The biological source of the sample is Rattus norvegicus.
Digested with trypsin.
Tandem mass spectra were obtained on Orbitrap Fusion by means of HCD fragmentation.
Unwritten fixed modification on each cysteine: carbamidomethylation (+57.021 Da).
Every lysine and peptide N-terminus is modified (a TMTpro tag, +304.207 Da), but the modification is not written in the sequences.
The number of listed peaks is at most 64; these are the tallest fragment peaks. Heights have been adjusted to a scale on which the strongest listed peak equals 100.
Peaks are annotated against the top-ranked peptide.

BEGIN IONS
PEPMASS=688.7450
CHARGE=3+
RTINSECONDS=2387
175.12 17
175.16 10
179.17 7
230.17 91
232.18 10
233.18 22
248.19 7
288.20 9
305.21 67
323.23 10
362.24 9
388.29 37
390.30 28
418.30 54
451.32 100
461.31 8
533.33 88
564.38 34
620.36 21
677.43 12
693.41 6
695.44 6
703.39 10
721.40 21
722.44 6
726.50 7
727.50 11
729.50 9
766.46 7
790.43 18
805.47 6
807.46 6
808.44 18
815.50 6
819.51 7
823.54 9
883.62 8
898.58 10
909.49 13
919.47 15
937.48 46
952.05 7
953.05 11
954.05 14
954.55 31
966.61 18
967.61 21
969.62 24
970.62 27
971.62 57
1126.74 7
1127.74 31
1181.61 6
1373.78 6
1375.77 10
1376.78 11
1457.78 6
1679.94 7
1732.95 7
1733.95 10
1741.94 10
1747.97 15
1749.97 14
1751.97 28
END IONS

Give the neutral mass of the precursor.
Taking the proton mass 1.00728 off the m/z and then multiplying by 3 gives 2063.213 Da.

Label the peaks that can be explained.
451.32  y(1)
883.62  y(2)
1127.74  y(4)
564.38  y(4)^2
766.46  y(8)^2
418.30  b(1)
533.33  b(2)
620.36  b(3)
721.40  b(4)
808.44  b(5)
937.48  b(6)
1181.61  b(8)
807.46  b(9)^2
703.39  b(4)-H2O
790.43  b(5)-H2O
919.47  b(6)-H2O
390.30  a(1)
693.41  a(4)
909.49  a(6)
677.43  int(PFK)
305.21  intact tag

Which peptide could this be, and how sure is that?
{"LDSTSEPFKK": "99%"}